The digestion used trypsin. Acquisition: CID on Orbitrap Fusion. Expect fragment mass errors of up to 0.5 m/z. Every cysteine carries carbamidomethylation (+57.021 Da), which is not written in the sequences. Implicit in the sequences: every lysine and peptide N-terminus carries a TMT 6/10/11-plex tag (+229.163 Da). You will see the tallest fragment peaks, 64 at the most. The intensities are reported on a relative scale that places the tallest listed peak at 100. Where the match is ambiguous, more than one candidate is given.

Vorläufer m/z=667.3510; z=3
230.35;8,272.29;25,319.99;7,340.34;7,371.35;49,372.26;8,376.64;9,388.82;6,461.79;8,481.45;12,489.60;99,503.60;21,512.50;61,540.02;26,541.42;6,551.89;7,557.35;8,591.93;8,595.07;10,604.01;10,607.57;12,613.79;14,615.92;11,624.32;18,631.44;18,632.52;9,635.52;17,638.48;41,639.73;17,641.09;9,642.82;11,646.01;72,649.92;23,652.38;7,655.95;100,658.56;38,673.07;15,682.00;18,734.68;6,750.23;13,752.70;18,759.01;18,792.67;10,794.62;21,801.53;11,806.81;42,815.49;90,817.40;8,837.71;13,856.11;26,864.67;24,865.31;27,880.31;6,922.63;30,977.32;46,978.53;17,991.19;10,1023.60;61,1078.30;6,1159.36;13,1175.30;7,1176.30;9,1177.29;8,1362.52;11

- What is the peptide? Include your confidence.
  AQDSYQTPQNPGIVPR
Estimated probability: 99%

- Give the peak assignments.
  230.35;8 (?),272.29;25 (y2),319.99;7 (y6^2),340.34;7 (?),371.35;49 (y3),372.26;8 (y3 M+1),376.64;9 (?),388.82;6 (?),461.79;8 (b6^2),481.45;12 (?),489.60;99 (y9^2),503.60;21 (?),512.50;61 (b7^2),540.02;26 (y10^2),541.42;6 (y5),551.89;7 (b8-H2O^2),557.35;8 (?),591.93;8 (?),595.07;10 (y11-H2O^2),604.01;10 (y11^2),607.57;12 (?),613.79;14 (?),615.92;11 (b9-H2O^2),624.32;18 (?),631.44;18 (b4),632.52;9 (b4 M+1),635.52;17 (?),638.48;41 (y6),639.73;17 (?),641.09;9 (?),642.82;11 (?),646.01;72 (?),649.92;23 (?),652.38;7 (?),655.95;100 (?),658.56;38 (?),673.07;15 (b10-H2O^2),682.00;18 (b10^2),734.68;6 (y7-H2O),750.23;13 (?),752.70;18 (?),759.01;18 (b12^2),792.67;10 (?),794.62;21 (b5),801.53;11 (?),806.81;42 (b13-H2O^2),815.49;90 (b13^2),817.40;8 (?),837.71;13 (?),856.11;26 (b14-H2O^2),864.67;24 (?),865.31;27 (b14^2),880.31;6 (?),922.63;30 (b6),977.32;46 (?),978.53;17 (?),991.19;10 (?),1023.60;61 (b7),1078.30;6 (?),1159.36;13 (?),1175.30;7 (?),1176.30;9 (?),1177.29;8 (?),1362.52;11 (?)

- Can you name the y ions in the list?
  y2, y3, y5, y6, y9, y10 and y11.